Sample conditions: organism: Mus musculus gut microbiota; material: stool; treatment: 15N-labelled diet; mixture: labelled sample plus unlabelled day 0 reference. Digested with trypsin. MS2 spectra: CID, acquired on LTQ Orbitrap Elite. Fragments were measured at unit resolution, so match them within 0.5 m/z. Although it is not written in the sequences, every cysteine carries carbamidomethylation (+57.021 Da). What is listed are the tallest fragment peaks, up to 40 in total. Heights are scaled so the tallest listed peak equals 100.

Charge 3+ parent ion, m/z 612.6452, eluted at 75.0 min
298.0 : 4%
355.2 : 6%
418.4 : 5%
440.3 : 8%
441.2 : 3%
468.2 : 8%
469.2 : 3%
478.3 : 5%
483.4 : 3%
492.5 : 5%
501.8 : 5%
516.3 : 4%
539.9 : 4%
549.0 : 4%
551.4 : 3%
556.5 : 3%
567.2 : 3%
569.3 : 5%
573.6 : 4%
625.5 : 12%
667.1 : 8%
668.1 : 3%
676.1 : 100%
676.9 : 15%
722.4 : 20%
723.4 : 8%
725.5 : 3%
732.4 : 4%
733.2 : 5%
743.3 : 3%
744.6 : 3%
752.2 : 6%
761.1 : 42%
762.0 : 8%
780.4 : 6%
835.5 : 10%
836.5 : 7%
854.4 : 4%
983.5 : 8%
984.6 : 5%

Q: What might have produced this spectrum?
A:
1. EWGLTREELDEFALK [0.99]

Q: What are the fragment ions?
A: 676.1 = y11++, 761.1 = y13++, 722.4 = y6+, 625.5 = y10++, 835.5 = y7+, 723.4 = y6+ iso1, 468.2 = b4-H2O+, 355.2 = b3-H2O+, 569.3 = b5-H2O+, 478.3 = y4+, 418.4 = y7++, 298.0 = b2-H2O+, 732.4 = y12++, 469.2 = b4-H2O+ iso1, 743.3 = b6+, 725.5 = b6-H2O+

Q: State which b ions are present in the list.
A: b6.